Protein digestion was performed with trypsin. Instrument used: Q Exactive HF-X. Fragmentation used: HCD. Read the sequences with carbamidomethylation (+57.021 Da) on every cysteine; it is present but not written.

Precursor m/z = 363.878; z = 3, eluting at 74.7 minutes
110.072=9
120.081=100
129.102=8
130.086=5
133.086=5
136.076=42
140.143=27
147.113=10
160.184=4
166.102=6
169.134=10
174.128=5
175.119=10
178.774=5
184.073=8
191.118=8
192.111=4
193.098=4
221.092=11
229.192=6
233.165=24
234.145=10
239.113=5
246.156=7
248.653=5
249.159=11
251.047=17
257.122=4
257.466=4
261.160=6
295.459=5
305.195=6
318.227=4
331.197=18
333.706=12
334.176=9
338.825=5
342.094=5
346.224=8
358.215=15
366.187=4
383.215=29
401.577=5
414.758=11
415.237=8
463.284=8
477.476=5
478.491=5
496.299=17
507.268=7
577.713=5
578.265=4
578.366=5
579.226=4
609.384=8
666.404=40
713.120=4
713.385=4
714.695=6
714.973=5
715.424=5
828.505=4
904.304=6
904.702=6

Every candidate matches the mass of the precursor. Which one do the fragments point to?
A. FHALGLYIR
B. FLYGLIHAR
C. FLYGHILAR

Choose B, FLYGLIHAR. Matched fragment ions of the b and y series: 1 for A, 12 for B and 8 for C.

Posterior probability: 99%
Marked peaks:
110.072 → imm(H)
120.081 → imm(F)
136.076 → imm(Y)
175.119 → y1
192.111 → y3^2
193.098 → int YG-CO
221.092 → int YG
233.165 → a2
246.156 → y2
248.653 → y4^2
261.160 → b2
305.195 → y5^2
333.706 → y6^2
334.176 → int LYG
366.187 → y3-NH3
383.215 → y3
415.237 → y7^2
496.299 → y4
609.384 → y5
666.404 → y6